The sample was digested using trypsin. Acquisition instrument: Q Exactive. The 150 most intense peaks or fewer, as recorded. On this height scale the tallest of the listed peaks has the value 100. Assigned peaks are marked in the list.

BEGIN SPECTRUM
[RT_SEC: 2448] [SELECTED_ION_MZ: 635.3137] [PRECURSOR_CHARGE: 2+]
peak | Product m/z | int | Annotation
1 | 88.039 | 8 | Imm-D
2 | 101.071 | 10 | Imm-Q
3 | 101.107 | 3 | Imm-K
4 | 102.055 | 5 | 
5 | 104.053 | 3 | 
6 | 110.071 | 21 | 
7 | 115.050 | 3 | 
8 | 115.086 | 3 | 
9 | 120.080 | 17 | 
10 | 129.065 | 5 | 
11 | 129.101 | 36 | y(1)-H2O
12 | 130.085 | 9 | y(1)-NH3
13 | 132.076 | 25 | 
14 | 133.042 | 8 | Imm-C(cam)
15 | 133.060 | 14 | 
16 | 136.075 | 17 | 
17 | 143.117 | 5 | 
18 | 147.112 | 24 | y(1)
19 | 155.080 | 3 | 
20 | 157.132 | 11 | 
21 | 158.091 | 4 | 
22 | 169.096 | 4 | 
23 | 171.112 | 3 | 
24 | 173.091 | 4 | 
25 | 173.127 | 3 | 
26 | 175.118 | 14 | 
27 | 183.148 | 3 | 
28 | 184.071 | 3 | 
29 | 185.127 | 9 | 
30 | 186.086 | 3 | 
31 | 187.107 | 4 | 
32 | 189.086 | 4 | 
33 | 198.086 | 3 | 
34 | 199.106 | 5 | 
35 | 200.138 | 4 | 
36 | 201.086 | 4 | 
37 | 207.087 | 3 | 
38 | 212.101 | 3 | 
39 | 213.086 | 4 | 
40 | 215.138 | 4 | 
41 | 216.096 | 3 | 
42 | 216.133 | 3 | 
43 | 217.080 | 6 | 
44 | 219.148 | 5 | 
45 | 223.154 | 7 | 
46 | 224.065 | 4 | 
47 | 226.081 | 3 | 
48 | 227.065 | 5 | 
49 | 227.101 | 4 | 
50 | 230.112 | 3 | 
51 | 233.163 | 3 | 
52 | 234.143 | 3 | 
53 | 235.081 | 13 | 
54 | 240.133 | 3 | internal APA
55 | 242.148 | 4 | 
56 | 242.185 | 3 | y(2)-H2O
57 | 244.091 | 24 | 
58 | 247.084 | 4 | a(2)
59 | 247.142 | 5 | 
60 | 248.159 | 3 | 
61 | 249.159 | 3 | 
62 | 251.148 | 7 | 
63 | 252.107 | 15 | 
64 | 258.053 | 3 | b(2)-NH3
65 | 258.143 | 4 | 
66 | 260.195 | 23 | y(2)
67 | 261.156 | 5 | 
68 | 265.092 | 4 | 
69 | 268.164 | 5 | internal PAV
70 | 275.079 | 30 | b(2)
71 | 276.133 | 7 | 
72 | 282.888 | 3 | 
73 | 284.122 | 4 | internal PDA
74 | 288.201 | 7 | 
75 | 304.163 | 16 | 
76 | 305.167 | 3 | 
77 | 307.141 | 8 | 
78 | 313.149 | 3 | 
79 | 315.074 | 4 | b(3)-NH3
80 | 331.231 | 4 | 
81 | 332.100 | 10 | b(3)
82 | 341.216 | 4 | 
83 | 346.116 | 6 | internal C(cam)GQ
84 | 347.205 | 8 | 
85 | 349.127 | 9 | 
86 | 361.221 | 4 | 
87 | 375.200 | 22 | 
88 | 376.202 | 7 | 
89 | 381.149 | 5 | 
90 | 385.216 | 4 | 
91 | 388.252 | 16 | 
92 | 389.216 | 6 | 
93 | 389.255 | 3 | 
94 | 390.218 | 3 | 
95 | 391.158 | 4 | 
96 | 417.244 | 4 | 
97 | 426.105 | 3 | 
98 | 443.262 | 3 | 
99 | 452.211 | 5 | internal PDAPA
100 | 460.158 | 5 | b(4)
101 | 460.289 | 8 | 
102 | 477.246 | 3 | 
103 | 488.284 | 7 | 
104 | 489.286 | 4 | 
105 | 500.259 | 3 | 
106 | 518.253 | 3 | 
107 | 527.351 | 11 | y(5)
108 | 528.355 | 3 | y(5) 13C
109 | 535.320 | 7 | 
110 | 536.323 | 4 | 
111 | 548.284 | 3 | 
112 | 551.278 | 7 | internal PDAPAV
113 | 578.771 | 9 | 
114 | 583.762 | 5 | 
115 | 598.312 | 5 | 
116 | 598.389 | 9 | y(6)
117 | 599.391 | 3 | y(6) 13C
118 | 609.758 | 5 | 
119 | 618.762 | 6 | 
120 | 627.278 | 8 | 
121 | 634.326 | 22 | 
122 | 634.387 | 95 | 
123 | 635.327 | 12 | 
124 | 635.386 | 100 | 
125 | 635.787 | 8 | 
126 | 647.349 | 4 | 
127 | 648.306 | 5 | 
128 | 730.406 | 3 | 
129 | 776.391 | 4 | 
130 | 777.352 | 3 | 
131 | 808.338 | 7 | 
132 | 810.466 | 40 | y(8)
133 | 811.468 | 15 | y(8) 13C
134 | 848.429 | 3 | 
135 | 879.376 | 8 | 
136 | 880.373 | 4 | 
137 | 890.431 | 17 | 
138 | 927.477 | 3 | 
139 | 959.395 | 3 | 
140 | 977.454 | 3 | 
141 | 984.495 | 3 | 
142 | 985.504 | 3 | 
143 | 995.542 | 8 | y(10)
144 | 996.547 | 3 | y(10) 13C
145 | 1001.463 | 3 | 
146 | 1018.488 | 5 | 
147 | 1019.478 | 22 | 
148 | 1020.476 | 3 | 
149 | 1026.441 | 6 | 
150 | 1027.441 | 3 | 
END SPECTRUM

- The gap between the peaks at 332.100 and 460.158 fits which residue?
  The gap comes to 128.058. The residue that fits is glutamine (Q), residue mass 128.059.

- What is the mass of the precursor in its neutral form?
  1268.613 Da, which is the difference m/z − 1.00728 multiplied by 2.

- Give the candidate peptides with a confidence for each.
  NC(cam)GQPDAPAVLK
P(correct): 0.99
Likely also present: NHENEVMELR, 2+, precursor 635.80. Ions: y(1) 175.118; b(2) 252.107; y(2) 288.201; b(3) 381.149; y(3) 417.244; y(4) 548.284; y(5) 647.349; y(6) 776.391; y(7) 890.431; y(8) 1019.478